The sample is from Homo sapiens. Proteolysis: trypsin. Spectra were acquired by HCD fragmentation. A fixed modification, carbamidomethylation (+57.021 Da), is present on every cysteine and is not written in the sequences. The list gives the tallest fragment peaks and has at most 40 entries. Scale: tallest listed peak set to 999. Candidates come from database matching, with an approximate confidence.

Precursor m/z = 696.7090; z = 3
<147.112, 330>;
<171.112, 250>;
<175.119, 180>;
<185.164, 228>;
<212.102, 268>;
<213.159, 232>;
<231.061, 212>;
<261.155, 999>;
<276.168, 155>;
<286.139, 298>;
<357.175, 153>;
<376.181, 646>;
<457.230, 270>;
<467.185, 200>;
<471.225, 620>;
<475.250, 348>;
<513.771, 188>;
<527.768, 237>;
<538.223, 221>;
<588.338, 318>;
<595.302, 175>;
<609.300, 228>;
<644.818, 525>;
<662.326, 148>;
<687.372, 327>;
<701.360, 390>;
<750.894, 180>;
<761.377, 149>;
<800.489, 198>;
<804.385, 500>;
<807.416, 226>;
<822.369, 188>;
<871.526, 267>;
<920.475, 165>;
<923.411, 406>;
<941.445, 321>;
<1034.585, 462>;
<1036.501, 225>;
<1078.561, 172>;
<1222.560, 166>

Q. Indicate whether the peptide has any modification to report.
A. Yes. To report: deamidation on N16.

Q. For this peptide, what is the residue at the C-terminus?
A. Lysine (K)

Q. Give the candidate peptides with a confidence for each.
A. DDFKGLQHLYALVLVN(+0.98)NK (0.95)

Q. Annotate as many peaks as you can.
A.
147.112 y1
171.112 GL internal
185.164 LV-CO internal
213.159 LV internal
231.061 b2
261.155 y2
276.168 FK internal
376.181 y3
471.225 b8^2+
475.250 y4
527.768 b9^2+
588.338 y5
609.300 b10^2+
644.818 b11^2+
701.360 b12^2+
750.894 b13^2+
800.489 y7
804.385 b7
871.526 y8
941.445 b8
1034.585 y9

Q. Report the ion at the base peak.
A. m/z 261.155 = y2; the last 2 residues (NK), charge 1+.

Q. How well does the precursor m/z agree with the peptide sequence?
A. From the calculated m/z, 696.7090, an error of 0.0 ppm follows.

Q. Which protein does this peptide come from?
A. Biglycan (BGN, P21810), residues 108 to 125.

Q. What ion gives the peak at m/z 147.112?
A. The peak at m/z 147.112 is y1: the last residue (K), charge 1+.